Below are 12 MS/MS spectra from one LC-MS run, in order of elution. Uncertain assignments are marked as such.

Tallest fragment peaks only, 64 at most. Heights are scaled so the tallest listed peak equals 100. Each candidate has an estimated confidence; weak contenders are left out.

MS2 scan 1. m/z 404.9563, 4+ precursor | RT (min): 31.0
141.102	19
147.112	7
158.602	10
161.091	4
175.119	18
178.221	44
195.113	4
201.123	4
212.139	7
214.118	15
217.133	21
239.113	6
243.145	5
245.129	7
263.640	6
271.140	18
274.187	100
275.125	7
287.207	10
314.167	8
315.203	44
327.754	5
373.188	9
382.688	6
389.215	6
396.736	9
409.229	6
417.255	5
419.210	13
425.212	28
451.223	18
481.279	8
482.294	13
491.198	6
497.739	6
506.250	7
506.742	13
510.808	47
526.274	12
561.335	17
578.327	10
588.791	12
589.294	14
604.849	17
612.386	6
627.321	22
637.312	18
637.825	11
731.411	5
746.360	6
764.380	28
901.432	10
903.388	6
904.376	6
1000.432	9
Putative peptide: TK(gg)PFQHHTHDVR (99%)
PTMs: a diglycine remnant of ubiquitin on K2
Chemical formula: C70H105N25O20
Calculated monoisotopic mass: 1615.7968 Da
Protein match: U3 small nucleolar RNA-associated protein 4 homolog (UTP4, Q969X6)
Peak assignments:
274.187  y2
764.380  y6
425.212  y10+++
627.321  y5
217.133  int. PF-CO
175.119  y1
637.312  y10++
451.223  y7++
589.294  y9++ 13C
506.742  y8-NH3++
588.791  y9++
526.274  y4
901.432  y7
373.188  int. PFQ
314.167  y5++
506.250  y8-H2O++
275.125  int. HH
245.129  int. PF
239.113  int. HT
263.640  y4++
382.688  y6++
389.215  y3
746.360  y6-H2O
491.198  int. HTHD
195.113  y3++

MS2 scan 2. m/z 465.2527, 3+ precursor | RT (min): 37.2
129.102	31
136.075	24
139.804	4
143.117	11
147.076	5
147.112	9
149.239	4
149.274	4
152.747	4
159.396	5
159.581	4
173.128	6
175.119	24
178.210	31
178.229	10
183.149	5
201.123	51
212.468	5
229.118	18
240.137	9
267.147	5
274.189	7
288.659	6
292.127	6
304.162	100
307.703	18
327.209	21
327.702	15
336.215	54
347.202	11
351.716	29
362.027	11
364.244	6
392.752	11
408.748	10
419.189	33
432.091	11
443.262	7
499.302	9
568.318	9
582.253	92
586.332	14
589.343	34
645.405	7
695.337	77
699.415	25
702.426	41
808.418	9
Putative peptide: KQK(gg)SILYDER (95%)
PTMs: a diglycine remnant of ubiquitin on K3
Chemical formula: C60H100N18O20
Calculated monoisotopic mass: 1392.7361 Da
Protein match: Proteasome subunit alpha type-2 (PSMA2, P25787)
Peak assignments:
304.162  y2
582.253  y4
695.337  y5
201.123  int. SI
419.189  y3
699.415  b5
175.119  y1
136.075  Imm-Y
586.332  b4
499.302  b3
240.137  b2-NH3
808.418  y6
568.318  b4-H2O
443.262  int. K(gg)SI
173.128  int. SI-CO

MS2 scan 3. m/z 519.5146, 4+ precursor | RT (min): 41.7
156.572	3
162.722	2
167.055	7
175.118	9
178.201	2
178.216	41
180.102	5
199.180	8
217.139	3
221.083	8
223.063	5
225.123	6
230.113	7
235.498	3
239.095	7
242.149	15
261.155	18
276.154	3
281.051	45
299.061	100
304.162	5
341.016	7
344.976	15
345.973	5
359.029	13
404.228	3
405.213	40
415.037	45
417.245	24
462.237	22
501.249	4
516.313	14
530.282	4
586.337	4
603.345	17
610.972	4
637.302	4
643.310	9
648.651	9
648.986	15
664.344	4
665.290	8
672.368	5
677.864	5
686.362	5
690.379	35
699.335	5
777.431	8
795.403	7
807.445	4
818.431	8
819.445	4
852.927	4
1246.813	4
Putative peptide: LQEDTDKANK(gg)QSSVLER (60%) / LQEDTDK(gg)ANKQSSVLER (35%)
The peaks do not settle the modification site.
Protein match: Nucleoprotein TPR (TPR, P12270)
Peak assignments under the best match:
690.379  y6
417.245  y3
603.345  y5
242.149  b2
516.313  y4
175.118  y1
818.431  y7
225.123  b2-NH3
304.162  y2
672.368  y6-H2O
852.927  y14++

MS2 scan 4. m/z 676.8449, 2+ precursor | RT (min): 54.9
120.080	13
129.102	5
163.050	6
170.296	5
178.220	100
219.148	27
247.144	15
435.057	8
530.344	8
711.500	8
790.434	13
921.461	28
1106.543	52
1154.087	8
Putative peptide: FVGQMMEIK(gg)R (90%)
PTMs: a diglycine remnant of ubiquitin on K9
Chemical formula: C58H97N17O16S2
Calculated monoisotopic mass: 1351.6741 Da
Protein match: Protein BEX4 (BEX4, Q9NWD9)
Peak assignments:
1106.543  y8
921.461  y6
219.148  a2
247.144  b2
120.080  Imm-F
530.344  y3

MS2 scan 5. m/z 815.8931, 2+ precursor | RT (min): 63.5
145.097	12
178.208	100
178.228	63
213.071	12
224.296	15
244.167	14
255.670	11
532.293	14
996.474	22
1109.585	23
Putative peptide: TASDFITK(gg)MDYPK (90%)
PTMs: a diglycine remnant of ubiquitin on K8
Chemical formula: C72H111N17O24S
Calculated monoisotopic mass: 1629.7709 Da
Protein match: Gelsolin (GSN, P06396)
Peak assignments:
1109.585  y8
996.474  y7
244.167  y2
145.097  a2

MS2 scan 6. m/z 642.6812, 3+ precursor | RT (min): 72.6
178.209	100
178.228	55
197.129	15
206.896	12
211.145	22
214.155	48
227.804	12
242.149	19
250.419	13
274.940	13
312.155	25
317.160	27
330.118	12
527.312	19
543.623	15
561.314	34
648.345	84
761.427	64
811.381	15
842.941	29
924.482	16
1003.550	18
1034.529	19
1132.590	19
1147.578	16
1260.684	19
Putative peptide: QLPVDIQEEILSGK(gg)SR (90%)
PTMs: a diglycine remnant of ubiquitin on K14
Chemical formula: C82H140N24O29
Calculated monoisotopic mass: 1925.0218 Da
Protein match: DNA polymerase iota (POLI, Q9UNA4)
Peak assignments:
648.345  y5
761.427  y6
214.155  a2
561.314  y4
842.941  y14++
312.155  int. PVD
211.145  int. LP
242.149  b2
1260.684  b11-H2O
1034.529  b9-H2O
1132.590  y9
1003.550  y8
1147.578  b10-H2O
197.129  int. PV

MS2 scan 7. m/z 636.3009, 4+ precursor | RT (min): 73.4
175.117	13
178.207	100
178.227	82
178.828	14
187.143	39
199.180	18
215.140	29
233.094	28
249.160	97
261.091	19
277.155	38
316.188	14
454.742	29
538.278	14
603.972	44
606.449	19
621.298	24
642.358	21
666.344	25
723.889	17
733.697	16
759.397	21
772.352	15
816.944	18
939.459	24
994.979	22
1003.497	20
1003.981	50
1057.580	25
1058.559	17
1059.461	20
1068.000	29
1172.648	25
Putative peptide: YLMEEDEDAYK(gg)KQFSQYIK (55%) / YLMEEDEDAYKK(gg)QFSQYIK (20%) / YLMEEDEDAYKKQFSQYIK(gg) (15%)
The peaks do not settle the modification site.
Protein match: Large ribosomal subunit protein uL18 (RPL5, P46777)
Peak assignments under the best match:
249.160  a2
277.155  b2
1068.000  y16++
642.358  y9++
723.889  y10++

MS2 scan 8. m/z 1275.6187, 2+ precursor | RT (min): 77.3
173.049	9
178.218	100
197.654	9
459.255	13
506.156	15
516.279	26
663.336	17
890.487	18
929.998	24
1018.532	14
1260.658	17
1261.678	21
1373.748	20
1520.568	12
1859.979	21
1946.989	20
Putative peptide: C(cam)SEEVSPM(ox)QLIK(gg)QNIFGPSQK (90%)
PTMs: carbamidomethylation on C1, oxidation on M8 and a diglycine remnant of ubiquitin on K12
Chemical formula: C108H176N30O37S2
Calculated monoisotopic mass: 2549.2254 Da
Protein match: E3 ubiquitin-protein ligase RNF213 (RNF213, Q63HN8)
Peak assignments:
516.279  y5
929.998  y15++
1373.748  y11
890.487  y8
1260.658  y10
663.336  y6
506.156  b4
1018.532  y9
459.255  y4

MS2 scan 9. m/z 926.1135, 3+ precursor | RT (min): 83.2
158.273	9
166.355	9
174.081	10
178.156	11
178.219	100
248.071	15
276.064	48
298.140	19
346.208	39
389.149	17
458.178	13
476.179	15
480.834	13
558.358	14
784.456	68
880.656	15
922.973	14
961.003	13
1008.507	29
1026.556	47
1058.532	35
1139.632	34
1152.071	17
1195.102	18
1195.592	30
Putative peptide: DC(cam)ISWVGDEGEFK(gg)LNQPELVAQK (90%)
PTMs: carbamidomethylation on C2 and a diglycine remnant of ubiquitin on K13
Chemical formula: C121H186N32O41S
Calculated monoisotopic mass: 2775.3174 Da
Protein match: GA-binding protein alpha chain (GABPA, Q06546)
Peak assignments:
784.456  y7
276.064  b2
1026.556  y9
346.208  y3
1139.632  y10
1008.507  y17++
389.149  b3
476.179  b4
248.071  a2
558.358  y5

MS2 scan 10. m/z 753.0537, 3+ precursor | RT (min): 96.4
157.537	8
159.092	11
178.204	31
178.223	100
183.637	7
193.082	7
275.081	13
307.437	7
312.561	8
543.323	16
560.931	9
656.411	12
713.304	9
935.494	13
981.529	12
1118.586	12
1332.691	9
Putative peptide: C(cam)GGLPNNIVDVWEFLGK(gg)PK (85%)
PTMs: carbamidomethylation on C1 and a diglycine remnant of ubiquitin on K17
Chemical formula: C102H157N27O29S
Calculated monoisotopic mass: 2256.1361 Da
Protein match: Tyrosyl-DNA phosphodiesterase 2 (TDP2, O95551)
Peak assignments:
543.323  y4
275.081  b3
935.494  y15++
656.411  y5
1118.586  y8
159.092  Imm-W
713.304  b7
1332.691  y10

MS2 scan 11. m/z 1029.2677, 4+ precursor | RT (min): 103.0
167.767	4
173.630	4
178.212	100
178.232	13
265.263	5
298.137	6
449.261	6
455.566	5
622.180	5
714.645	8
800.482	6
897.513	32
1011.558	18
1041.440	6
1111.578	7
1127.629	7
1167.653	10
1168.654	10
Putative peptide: QEDKDDLDVTELTNEDLLDQLVK(gg)YGVNPGPIVGTTR (40%) / QEDK(gg)DDLDVTELTNEDLLDQLVKYGVNPGPIVGTTR (20%)
The peaks do not settle the modification site.
Peak assignments under the best match:
897.513  y9
1011.558  y10
1168.654  y12 13C
1167.653  y12
1127.629  y20++
1041.440  b9-NH3
449.261  y9++

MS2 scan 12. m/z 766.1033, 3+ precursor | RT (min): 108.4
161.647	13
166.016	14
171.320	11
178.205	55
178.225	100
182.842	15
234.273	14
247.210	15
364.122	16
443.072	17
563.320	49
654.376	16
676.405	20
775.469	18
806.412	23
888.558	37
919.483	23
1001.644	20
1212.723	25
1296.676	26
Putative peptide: K(gg)TYIGEIFTQILVLPYVGK (90%)
PTMs: a diglycine remnant of ubiquitin on K1
Chemical formula: C110H174N24O29
Calculated monoisotopic mass: 2295.2879 Da
Protein match: Serpin B6 (SERPINB6, P35237)
Peak assignments:
563.320  y5
888.558  y8
1212.723  y11-H2O
806.412  b6
919.483  b7
676.405  y6
1001.644  y9
775.469  y7

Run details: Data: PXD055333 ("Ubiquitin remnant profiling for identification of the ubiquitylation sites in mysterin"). The sample was sourced from Homo sapiens. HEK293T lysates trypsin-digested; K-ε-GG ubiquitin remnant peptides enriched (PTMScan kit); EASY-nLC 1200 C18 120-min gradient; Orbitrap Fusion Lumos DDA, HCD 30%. Sample details: strain: HEK293T; material: cells; genotype: mysterin wild type overexpression; extract: K-ε-GG ubiquitin remnant peptide enrichment. The protein sample was treated with trypsin for digestion. Measured on Orbitrap Fusion Lumos (HCD).